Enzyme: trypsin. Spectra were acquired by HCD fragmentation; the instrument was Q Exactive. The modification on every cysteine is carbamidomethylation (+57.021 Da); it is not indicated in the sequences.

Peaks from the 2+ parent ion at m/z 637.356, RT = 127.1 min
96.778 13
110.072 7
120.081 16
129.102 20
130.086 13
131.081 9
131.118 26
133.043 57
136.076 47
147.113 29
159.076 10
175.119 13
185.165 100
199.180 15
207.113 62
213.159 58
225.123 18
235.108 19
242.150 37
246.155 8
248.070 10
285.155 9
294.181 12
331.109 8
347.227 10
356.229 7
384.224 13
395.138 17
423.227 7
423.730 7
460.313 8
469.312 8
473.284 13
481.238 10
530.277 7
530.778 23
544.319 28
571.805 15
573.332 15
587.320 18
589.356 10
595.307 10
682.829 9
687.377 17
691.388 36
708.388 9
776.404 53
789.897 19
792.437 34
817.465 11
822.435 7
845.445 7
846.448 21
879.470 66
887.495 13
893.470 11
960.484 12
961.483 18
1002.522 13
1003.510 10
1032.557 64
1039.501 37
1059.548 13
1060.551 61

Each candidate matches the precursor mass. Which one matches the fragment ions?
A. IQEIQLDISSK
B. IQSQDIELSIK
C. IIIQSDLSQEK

B

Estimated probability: 99%
Labelled peaks: 129.10 y1-H2O, 130.09 y1-NH3, 147.11 y1, 225.12 b2-NH3, 242.15 b2, 347.23 y3, 460.31 y4, 571.81 y10-H2O^2, 589.36 y5, 817.47 y7, 1032.56 y9
Likely interfering peptide: AYCSTFANLAR, charge 2, m/z 637.30; its peaks: 175.12 y1, 235.11 b2, 246.16 y2, 395.14 b3, 473.28 y4, 544.32 y5, 691.39 y6, 792.44 y7, 879.47 y8, 1039.50 y9